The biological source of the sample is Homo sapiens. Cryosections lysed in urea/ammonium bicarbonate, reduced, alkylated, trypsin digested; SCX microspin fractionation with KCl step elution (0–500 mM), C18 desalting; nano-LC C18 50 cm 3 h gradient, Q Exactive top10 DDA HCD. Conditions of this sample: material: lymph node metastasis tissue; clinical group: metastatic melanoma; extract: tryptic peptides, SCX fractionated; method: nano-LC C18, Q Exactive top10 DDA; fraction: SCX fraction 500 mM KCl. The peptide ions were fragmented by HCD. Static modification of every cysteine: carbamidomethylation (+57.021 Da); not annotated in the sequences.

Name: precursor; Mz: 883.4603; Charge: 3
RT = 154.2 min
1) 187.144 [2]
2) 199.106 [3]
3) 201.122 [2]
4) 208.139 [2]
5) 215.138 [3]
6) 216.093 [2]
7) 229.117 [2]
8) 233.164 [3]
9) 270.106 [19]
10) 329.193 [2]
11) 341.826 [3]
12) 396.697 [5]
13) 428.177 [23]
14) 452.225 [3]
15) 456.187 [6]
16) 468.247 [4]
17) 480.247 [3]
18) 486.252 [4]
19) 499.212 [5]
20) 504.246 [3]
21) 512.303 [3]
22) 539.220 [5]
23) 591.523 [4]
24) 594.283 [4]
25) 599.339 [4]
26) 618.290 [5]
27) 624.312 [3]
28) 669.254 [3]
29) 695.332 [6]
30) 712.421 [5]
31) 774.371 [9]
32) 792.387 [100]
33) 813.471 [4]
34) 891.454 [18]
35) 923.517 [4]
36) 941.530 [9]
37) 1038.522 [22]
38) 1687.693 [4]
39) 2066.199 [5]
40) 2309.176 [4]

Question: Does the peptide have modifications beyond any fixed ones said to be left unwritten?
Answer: No, nothing to report.

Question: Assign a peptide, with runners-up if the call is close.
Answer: DLKELLTQPGDWTLFVPTNDAFK (almost certain)

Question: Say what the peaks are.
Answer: 480.25 y4 | 594.28 y5 | 695.33 y6 | 792.39 y7 | 396.70 y7 2+ | 891.45 y8 | 1038.52 y9 | 229.12 b2 | 486.25 b4 | 599.34 b5 | 712.42 b6 | 813.47 b7 | 941.53 b8 | 774.37 y7-H2O | 468.25 b4-H2O | 923.52 b8-H2O | 201.12 a2 | 187.14 internal-LT-CO | 199.11 internal-PT | 215.14 internal-LT | 270.11 internal-PGD | 428.18 internal-PTND | 456.19 internal-PGDW | 499.21 internal-PTNDA

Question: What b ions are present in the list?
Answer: b2, b4, b5, b6, b7 and b8.

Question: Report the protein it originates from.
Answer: Periostin (POSTN, Q15063), residues 520 to 542.

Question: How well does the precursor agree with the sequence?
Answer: Using the theoretical m/z of 883.4584, one obtains an error of +2.2 ppm.